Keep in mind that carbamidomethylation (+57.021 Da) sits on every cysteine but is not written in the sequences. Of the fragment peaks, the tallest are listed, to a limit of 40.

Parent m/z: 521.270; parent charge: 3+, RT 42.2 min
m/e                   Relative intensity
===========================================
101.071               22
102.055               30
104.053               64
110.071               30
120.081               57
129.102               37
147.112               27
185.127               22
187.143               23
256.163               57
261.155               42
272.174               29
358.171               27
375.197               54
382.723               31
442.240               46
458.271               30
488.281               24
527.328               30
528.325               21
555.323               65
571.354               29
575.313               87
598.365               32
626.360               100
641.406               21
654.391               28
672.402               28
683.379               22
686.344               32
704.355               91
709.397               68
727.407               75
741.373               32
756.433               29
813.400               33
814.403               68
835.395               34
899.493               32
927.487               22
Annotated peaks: y1 +K = 147.112; y3 +GG = 261.155; y4 +N = 375.197; y5 +L = 488.281; y6 +S = 575.313; y7 +E = 704.355; y8 +M = 835.395; b4 = 442.240; b5 +L = 555.323; b6 +A = 626.360; b7 +T = 727.407; y1-H2O = 129.102; y4-NH3 = 358.171; y7-H2O = 686.344; b7-H2O = 709.397; a5 = 527.328; a6 = 598.365; int LA = 185.127; immonium E = 102.055; immonium M = 104.053
Peptide: DRAVLATMESLNGGK, probability 99%
Chemical formula: C64H112N20O23S; Intensity explained: 60%; From protein: Retinal dehydrogenase 2 (ALDH1A2, O94788); Residues: 116-130; Organism: Homo sapiens; Order taken from the database: D1-V4

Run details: Organism of origin: Homo sapiens. Experimental condition: strain: HEK293; material: cells; extract: total proteome; method: SILAC labelling; fraction: 09. Protease for the digest: trypsin. These are HCD spectra.